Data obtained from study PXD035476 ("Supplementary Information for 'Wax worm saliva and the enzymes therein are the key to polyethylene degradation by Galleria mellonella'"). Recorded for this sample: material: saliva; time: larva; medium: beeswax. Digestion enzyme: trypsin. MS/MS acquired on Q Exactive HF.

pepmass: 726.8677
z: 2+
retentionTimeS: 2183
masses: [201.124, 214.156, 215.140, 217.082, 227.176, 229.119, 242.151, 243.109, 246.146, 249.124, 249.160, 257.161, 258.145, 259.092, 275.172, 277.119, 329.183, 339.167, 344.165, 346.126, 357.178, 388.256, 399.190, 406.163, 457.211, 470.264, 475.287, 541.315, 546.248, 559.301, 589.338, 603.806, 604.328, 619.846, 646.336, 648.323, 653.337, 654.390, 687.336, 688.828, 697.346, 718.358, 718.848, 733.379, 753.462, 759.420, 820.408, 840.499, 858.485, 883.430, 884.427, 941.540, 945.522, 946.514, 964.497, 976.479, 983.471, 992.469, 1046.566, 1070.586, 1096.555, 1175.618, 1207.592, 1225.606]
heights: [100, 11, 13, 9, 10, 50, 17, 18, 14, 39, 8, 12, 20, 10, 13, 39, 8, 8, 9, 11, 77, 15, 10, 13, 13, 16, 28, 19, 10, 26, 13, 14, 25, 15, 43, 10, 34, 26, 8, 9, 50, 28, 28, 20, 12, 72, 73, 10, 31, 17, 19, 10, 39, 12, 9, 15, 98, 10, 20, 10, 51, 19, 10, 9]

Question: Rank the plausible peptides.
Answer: DLQLYSEESLQK
Reliability: almost certain, 99%
Close rivals: none found

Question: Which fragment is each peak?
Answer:
201.124  a2
983.471  y8
357.178  b3
820.408  y7
1096.555  y9
229.119  b2
718.358  parent-NH3^2
475.287  y4
604.328  y5
733.379  y6
258.145  y2-NH3
242.151  internal-LQ
470.264  b4
388.256  y3
603.806  y10-H2O^2
275.172  y2
257.161  y2-H2O
214.156  internal-LQ-CO
346.126  internal-SEE
259.092  internal-EE
1207.592  y10-NH3
217.082  internal-SE
339.167  b3-H2O
329.183  a3

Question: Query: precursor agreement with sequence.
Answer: +4.4 ppm, based on a calculated m/z of 726.8645.

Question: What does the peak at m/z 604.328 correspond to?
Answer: m/z 604.328 is identified as y5, representing the last 5 residues (ESLQK), charge 1+.

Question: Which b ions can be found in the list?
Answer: b2, b3 and b4.